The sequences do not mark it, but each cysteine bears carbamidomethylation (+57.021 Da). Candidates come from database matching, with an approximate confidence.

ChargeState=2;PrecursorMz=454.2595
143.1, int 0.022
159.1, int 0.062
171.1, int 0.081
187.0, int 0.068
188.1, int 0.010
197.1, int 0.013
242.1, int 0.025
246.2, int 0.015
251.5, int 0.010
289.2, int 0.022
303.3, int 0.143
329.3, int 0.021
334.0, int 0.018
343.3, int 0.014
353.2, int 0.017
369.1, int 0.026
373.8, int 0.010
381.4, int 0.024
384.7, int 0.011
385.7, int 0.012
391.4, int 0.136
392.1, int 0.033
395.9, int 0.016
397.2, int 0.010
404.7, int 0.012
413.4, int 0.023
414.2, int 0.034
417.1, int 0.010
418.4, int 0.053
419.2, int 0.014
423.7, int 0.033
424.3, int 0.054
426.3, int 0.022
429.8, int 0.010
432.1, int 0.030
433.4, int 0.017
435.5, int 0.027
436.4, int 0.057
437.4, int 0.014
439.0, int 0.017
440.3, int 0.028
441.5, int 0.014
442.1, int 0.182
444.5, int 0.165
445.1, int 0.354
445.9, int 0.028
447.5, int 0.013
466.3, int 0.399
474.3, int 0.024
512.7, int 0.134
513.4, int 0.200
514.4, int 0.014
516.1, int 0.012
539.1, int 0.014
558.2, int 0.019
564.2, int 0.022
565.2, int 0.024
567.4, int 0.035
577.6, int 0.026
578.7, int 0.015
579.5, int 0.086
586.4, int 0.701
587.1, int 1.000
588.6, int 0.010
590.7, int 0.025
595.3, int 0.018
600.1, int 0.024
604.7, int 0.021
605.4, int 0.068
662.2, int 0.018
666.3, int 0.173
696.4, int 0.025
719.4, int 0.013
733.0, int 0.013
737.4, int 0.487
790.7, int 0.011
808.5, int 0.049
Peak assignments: 303.3 -> y3 +GAR | 466.3 -> y4 +Y | 579.5 -> y5 +L | 666.3 -> y6 +S | 737.4 -> y7 +A | 808.5 -> y8 +A | 171.1 -> b2 +VA | 242.1 -> b3 +A | 329.3 -> b4 +S | 605.4 -> b6 +LY | 424.3 -> b5-H2O | 143.1 -> a2 | 414.2 -> a5 | 445.1 -> precursor-H2O^2
Sequence: VAASLYGAR (high)
PTMs: none
Formula: C40H66N12O12
Monoisotopic mass: 906.4923 Da
Precursor error: +13.4 ppm
Intensity explained: 35%
Cleavages seen: 6 of 8
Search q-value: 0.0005
Observed mass: 906.504 Da

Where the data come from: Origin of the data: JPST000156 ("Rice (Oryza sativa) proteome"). Species of origin: Oryza sativa. Conditions of this sample: material: undifferentiated cultured cells; extract: tryptic digest; fraction: IEF fraction 5. Protein digestion was performed with trypsin. For these measurements the instrument was LTQ Orbitrap. Low-resolution MS/MS; allow 0.5 m/z on fragment masses.